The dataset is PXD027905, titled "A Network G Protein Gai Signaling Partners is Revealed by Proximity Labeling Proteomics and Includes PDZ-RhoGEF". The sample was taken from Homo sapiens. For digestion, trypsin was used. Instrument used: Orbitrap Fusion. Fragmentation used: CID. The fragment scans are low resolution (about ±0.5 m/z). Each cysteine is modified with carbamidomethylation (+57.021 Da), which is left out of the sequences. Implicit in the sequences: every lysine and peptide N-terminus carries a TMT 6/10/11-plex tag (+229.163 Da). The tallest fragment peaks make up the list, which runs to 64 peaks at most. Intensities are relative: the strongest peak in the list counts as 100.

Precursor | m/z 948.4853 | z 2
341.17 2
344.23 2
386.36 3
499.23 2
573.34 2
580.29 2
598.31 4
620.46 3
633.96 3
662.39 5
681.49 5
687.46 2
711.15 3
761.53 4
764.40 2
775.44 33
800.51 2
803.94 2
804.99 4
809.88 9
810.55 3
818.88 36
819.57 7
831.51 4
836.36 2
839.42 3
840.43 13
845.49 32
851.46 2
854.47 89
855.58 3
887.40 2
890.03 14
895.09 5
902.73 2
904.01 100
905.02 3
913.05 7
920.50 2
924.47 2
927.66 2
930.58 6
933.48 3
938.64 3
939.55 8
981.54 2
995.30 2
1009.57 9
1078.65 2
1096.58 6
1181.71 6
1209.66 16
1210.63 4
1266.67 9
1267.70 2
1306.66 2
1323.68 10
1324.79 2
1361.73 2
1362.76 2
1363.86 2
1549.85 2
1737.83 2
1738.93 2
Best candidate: RYASGSSASLGGPESAVA, 0.99
Mods: only the fixed ones
Calculated monoisotopic mass: 1894.9588 Da
Intensity explained: 77%
Cleavages seen: 14 of 17
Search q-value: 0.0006
Protein match: Plectin (PLEC, Q15149)
Organism: Homo sapiens
Order not fixed by the main ion series: Y2-A3, S4-G5, P13-E14
Fragment assignments: 573.34 is y6 | 800.51 is y9 | 887.40 is y10 | 386.36 is b1 | 620.46 is b3 | 764.40 is b5 | 851.46 is b6 | 938.64 is b7 | 1009.57 is b8 | 1096.58 is b9 | 1209.66 is b10 | 1266.67 is b11 | 633.96 is b11++ | 1323.68 is b12 | 662.39 is b12++ | 1549.85 is b14 | 775.44 is b14++ | 818.88 is b15++ | 854.47 is b16++ | 904.01 is b17++ | 920.50 is b7-H2O | 1078.65 is b9-H2O | 1306.66 is b12-NH3 | 809.88 is b15-H2O++ | 845.49 is b16-H2O++ | 981.54 is a8 | 1181.71 is a10 | 939.55 is p-H2O++ | 1210.63 is b10 13C | 1267.70 is b11 13C | 1324.79 is b12 13C